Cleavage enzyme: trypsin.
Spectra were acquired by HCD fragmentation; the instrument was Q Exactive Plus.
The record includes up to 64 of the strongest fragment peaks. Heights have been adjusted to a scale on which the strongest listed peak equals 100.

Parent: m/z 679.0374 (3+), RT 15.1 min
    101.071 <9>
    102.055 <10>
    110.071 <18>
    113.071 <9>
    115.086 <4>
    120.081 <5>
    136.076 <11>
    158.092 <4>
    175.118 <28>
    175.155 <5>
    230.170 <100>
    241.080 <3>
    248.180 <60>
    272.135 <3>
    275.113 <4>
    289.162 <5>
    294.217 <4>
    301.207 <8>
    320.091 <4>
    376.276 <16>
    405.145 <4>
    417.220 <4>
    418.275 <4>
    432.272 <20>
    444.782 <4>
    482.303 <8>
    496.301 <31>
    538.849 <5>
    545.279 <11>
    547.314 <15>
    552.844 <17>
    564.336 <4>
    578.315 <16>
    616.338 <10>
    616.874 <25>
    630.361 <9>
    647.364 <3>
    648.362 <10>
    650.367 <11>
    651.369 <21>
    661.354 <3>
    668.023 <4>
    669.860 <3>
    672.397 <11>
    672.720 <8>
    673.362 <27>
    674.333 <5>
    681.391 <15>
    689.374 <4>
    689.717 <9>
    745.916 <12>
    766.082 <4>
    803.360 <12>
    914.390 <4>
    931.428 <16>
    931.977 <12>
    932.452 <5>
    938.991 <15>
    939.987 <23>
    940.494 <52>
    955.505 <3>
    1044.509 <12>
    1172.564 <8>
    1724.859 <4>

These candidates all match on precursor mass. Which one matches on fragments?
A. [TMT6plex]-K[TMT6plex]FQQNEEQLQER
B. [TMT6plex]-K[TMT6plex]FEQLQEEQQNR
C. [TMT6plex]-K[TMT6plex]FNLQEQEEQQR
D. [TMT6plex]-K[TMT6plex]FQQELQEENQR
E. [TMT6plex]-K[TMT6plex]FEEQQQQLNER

B, namely [TMT6plex]-K[TMT6plex]FEQLQEEQQNR.

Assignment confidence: 0.99
Peak identities:
ion	m/z
whole tag	230.170
b4²⁺	496.301
y1	175.118
precursor-NH3³⁺	673.362
b6²⁺	616.874
b3²⁺	432.272
b5²⁺	552.844
y7	931.428
b7²⁺	681.391
y6	803.360
b8²⁺	745.916
y8	1044.509
b7-H2O²⁺	672.397
y4	545.279
E immonium	102.055
Q immonium	101.071
y9	1172.564
F immonium	120.081
y2	289.162
y1-NH3	158.092
y3	417.220
b1²⁺	294.217
y7-NH3	914.390
y2-NH3	272.135